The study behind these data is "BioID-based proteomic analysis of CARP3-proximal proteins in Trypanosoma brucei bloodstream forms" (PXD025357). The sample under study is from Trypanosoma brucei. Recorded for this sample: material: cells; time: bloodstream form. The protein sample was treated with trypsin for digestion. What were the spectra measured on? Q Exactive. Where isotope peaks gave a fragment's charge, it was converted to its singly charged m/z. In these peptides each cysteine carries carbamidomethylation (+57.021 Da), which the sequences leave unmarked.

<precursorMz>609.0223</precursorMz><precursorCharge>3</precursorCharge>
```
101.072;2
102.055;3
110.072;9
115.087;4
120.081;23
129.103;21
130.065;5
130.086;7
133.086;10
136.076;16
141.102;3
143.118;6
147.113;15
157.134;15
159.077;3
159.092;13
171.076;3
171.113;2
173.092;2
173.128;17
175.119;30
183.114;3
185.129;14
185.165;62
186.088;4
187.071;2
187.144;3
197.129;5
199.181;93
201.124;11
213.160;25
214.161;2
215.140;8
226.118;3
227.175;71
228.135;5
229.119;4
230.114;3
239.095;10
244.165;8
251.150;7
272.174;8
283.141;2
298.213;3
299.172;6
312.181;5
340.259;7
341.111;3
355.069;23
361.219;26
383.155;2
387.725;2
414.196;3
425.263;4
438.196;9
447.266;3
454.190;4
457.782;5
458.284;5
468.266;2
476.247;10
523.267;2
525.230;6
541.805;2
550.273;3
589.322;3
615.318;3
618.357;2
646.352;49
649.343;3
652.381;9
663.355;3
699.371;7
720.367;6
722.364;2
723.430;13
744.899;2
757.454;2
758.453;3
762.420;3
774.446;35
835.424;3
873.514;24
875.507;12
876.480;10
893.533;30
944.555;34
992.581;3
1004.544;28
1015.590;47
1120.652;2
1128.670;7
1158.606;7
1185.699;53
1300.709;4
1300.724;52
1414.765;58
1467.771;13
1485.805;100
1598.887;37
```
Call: LLIANN(deam)GLAAVKGIDSVR
Confidence in the match: 95%
Theoretical neutral mass: 1824.0469 Da; Error: -1.0 ppm; Explained intensity: 59%; Bonds covered: 14 of 17; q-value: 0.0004; Protein: Acetyl-CoA carboxylase, putative (Tb08.10K10.720, Q57YR7); Taxon: Trypanosoma brucei; Order not shown by the fragments: G13-I14, S16-V17
Ion assignments: {"1485.81": "y15", "199.18": "a2", "227.18": "b2", "1414.77": "y14", "1185.70": "y12", "1300.72": "y13", "646.35": "y6", "1015.59": "y10", "1598.89": "y16", "774.45": "y7", "944.56": "y9", "175.12": "y1", "361.22": "y3", "873.51": "y8", "157.13": "int(IA-CO)", "185.13": "int(IA)", "201.12": "int(ID-CO)", "476.25": "y4", "340.26": "b3", "699.37": "y14-NH3 2+", "1128.67": "y11", "299.17": "int(IAN)", "143.12": "int(GL-CO)", "229.12": "int(ID)", "186.09": "int(AN)", "230.11": "y4-NH3 2+", "298.21": "int(LIA)", "414.20": "int(IANN(deam))", "171.11": "int(GL)", "387.73": "y7 2+"}